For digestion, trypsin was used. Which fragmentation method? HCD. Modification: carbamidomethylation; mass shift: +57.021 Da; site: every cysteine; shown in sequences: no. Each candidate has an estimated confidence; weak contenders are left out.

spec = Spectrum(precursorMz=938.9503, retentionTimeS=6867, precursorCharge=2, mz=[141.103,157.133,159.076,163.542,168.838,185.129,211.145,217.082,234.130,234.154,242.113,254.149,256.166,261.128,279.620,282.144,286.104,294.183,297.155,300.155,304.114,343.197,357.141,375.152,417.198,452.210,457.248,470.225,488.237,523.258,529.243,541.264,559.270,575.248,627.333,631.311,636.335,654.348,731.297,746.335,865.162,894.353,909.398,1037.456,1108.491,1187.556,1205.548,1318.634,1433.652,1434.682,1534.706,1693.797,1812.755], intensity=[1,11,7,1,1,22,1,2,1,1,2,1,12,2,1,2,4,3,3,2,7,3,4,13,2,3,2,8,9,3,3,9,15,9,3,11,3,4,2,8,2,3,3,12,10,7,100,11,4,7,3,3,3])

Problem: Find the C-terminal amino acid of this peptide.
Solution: Lysine (K).

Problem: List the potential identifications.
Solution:
1. ALASTDLPAGAYDSSYFK [0.99]

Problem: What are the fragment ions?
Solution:
ion	m/z
a2	157.133
internal AS	159.076
b2	185.129
internal LP	211.145
internal TD	217.082
b3	256.166
internal STD-H2O	286.104
y2	294.183
internal PAGA	297.155
internal STD	304.114
b4	343.197
internal ASTD	375.152
internal STDL	417.198
y3	457.248
b6-H2O	541.264
b6	559.270
internal PAGAYD	575.248
y5	631.311
b7-H2O	654.348
y6	746.335
y7	909.398
y9	1037.456
y10	1108.491
y11	1205.548
y12	1318.634
y13	1433.652
y14	1534.706

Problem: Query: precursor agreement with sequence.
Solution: Calculated m/z 938.9518 implies an error of -1.6 ppm.

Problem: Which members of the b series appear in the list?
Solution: b2, b3, b4 and b6.

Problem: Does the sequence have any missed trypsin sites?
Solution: None.